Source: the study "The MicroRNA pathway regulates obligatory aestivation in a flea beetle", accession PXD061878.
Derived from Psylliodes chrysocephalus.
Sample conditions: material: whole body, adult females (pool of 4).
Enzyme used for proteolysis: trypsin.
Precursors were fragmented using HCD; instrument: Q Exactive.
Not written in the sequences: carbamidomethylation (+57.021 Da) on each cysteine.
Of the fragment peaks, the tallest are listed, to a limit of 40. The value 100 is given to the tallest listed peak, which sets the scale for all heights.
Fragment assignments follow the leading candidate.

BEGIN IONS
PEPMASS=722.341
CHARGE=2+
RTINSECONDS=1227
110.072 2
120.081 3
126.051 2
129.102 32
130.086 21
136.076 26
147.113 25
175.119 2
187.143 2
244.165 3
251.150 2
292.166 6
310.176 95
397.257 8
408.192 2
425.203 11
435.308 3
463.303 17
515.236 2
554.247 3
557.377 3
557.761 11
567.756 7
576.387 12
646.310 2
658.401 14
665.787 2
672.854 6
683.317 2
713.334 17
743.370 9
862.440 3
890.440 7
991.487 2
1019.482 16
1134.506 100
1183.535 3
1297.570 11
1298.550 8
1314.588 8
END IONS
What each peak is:
y1: 147.113
y2: 310.176
y3: 425.203
y4: 554.247
y8^2: 557.761
b6: 743.370
b7: 890.440
b8: 1019.482
b9: 1134.506
b9^2: 567.756
b10: 1297.570
y1-H2O: 129.102
y1-NH3: 130.086
y2-H2O: 292.166
a2: 187.143
a7: 862.440
a8: 991.487
precursor-H2O^2: 713.334
imm(F): 120.081
imm(Y): 136.076
Hits:
* LTDREQFEDYK - 99%
Mods: none; Monoisotopic mass: 1442.6678 Da; Bonds covered: 6 of 10; Organism: Psylliodes chrysocephalus; Measured neutral mass: 1442.667 Da; Order taken from the database: L1-D3, R4-Q6